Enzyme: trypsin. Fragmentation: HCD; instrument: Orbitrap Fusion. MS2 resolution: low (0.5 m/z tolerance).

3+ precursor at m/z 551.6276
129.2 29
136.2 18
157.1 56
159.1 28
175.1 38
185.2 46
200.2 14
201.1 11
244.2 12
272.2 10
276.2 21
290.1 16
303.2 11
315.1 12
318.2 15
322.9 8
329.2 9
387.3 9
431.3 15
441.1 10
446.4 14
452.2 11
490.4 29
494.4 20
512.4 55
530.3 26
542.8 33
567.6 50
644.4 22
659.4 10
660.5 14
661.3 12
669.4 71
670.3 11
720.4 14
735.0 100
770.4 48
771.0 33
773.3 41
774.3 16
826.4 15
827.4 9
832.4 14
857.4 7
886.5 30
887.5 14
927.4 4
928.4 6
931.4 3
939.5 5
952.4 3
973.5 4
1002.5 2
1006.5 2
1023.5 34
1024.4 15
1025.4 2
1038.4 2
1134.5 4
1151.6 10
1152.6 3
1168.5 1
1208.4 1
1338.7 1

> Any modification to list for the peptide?
No, none.

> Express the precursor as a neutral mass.
From (m/z − 1.00728) × 3 we get 1651.861 Da.

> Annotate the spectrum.
175.1 y1+; 303.2 y2+; 431.3 y3+; 530.3 y4+; 644.4 y5+; 322.9 y5++; 773.3 y6+; 387.3 y6++; 886.5 y7+; 1023.5 y8+; 512.4 y8++; 1151.6 y9+; 669.4 y10++; 735.0 y11++; 490.4 y11+++; 770.4 y12++; 185.2 b2+; 1134.5 y9-NH3+; 660.5 y10-H2O++; 157.1 a2+ or y1-H2O+; 159.1 W immonium; 774.3 y6+ iso1; 887.5 y7+ iso1; 1024.4 y8+ iso1; 1152.6 y9+ iso1

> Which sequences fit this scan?
LAMWQHLENVKQR
P(correct): 0.99

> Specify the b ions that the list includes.
b2.

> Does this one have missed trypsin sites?
1 found, after K11.